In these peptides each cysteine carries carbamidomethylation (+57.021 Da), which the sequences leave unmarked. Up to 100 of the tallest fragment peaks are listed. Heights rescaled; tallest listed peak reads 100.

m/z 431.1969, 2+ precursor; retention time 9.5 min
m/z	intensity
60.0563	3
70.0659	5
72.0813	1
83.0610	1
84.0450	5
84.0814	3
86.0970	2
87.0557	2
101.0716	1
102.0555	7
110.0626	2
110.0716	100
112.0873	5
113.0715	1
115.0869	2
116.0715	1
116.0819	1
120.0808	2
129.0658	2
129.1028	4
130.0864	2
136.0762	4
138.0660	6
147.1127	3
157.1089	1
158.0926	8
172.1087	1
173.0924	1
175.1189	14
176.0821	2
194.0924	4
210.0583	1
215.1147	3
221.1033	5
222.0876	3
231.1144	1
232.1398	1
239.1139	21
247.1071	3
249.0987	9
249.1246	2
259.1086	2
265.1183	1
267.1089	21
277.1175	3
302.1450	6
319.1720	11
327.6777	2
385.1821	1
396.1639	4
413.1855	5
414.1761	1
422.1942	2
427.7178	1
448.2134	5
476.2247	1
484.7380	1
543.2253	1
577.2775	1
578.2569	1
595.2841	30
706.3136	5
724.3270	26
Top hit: HEFESGR
Estimated confidence: near certain
Modified residues: none | Molecular formula: C36H52N12O13 | Precursor mass error: +1.8 ppm | Explained intensity: 79% | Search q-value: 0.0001 | From protein: GTP-binding protein cgp-1 (cgp-1, Q18905) | Precursor neutral mass: 860.379 Da
Explained peaks:
84.05  imm E-H2O
102.06  imm E
110.07  imm H
112.09  imm R-NH3
120.08  imm F
157.11  y(1)-H2O
158.09  y(1)-NH3
175.12  y(1)
215.11  y(2)-NH3
232.14  y(2)
239.11  a(2)
249.10  b(2)-H2O
249.12  int(EF-CO)
259.11  int(EF-H2O)
267.11  b(2)
277.12  int(EF)
302.15  y(3)-NH3
319.17  y(3)
396.16  b(3)-H2O
414.18  b(3)
422.19  precursor-H2O^2
448.21  y(4)
543.23  b(4)
577.28  y(5)-H2O
578.26  y(5)-NH3
595.28  y(5)
706.31  y(6)-H2O
724.33  y(6)

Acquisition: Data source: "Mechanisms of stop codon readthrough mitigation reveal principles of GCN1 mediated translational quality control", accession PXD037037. Organisms in this study: Caenorhabditis elegans and Homo sapiens. Protease for the digest: trypsin. Mass spectrometer Q Exactive HF, fragmentation HCD.